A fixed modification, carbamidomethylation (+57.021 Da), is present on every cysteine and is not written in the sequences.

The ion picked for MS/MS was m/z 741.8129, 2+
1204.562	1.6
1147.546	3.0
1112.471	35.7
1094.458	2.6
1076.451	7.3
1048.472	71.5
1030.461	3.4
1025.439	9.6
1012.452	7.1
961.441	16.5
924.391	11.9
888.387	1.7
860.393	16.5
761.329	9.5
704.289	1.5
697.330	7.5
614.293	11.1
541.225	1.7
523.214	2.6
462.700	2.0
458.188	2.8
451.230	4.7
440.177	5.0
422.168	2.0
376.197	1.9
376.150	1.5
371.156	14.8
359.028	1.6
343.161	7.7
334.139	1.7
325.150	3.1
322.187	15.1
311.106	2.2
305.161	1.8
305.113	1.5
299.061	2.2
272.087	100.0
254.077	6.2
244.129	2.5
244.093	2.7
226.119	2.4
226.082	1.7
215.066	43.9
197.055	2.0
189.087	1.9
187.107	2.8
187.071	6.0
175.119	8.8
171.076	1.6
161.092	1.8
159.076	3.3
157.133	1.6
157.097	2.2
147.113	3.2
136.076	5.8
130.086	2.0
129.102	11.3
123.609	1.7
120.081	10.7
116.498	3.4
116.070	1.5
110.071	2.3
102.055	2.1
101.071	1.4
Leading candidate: (fo)-DAGVSTYM(ox)YEFR
Confidence: fairly high
Competing matches: none
Molecular formula: C65H91N15O23S
Precursor error: -1.4 ppm
Explained intensity: 89%
Bond coverage: 10 of 11
Order not fixed by the main ion series: D1-A2
Peak assignments: 102.055 = imm E, 120.081 = imm F, 129.102 = internal-GV-CO, 136.076 = imm Y, 157.097 = internal-GV, 161.092 = internal-ST-CO, 171.076 = internal-ST-H2O, 175.119 = y1+, 187.071 = a2+, 187.107 = internal-VS, 189.087 = internal-ST, 197.055 = b2-H2O+, 215.066 = b2+, 226.119 = internal-GVS-H2O, 244.093 = a3+, 244.129 = internal-GVS, 254.077 = b3-H2O+, 272.087 = b3+, 305.161 = y2-NH3+, 311.106 = internal-YM(ox), 322.187 = y2+, 343.161 = a4+, 371.156 = b4+, 440.177 = b5-H2O+, 451.230 = y3+, 458.188 = b5+, 462.700 = y6++, 541.225 = b6-H2O+, 614.293 = y4+, 697.330 = y5-CH4SO+, 704.289 = b7-H2O+, 761.329 = y5+, 860.393 = y6-CH4SO+, 924.391 = y6+, 961.441 = y7-CH4SO+, 1025.439 = y7+, 1048.472 = y8-CH4SO+, 1094.458 = y8-H2O+, 1112.471 = y8+, 1147.546 = y9-CH4SO+, 1204.562 = y10-CH4SO+

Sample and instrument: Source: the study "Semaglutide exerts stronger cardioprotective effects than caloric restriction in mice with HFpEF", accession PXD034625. Taxon: Mus musculus. Recorded for this sample: material: blood plasma. enzyme=trypsin. Ions fragmented via HCD.